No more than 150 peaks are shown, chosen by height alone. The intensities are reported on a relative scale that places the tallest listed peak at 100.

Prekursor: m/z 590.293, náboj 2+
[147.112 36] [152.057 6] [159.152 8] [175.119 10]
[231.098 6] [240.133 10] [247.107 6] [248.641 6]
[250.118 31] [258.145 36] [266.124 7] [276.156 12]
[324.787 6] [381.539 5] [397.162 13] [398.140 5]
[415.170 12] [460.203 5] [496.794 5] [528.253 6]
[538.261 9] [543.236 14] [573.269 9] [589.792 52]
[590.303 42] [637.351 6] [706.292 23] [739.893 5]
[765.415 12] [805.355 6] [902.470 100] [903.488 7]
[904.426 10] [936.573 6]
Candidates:
* NYHQYVVEK - 99%
PTMs: none; Calculated mass: 1178.5720 Da; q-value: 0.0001; Protein: 1-phosphatidylinositol-5-phosphate 4-kinase (ppk-2, Q9BL73); Residues: 158-166; Observed mass: 1178.571 Da; Order taken from the database: N1-Y2
Peak annotations: 902.470 -> y7 | 147.112 -> y1 | 258.145 -> y2-H2O | 250.118 -> a2 | 706.292 -> b5 | 543.236 -> b4 | 397.162 -> b3-H2O | 276.156 -> y2 | 415.170 -> b3 | 765.415 -> y6 | 904.426 -> b7 | 266.124 -> internal HQ | 528.253 -> internal HQYV | 637.351 -> y5 | 805.355 -> b6 | 398.140 -> b3-NH3

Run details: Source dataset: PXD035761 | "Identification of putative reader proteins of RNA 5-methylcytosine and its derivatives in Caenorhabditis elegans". Organism: Caenorhabditis elegans. Recorded for this sample: material: whole worm lysate, RNA bait pulldown; time: gravid adult; medium: NGM plates with E. coli HB101. The peptides result from digestion with trypsin. Mass spectrometer: Q Exactive. Where isotope peaks gave a fragment's charge, it was converted to its singly charged m/z.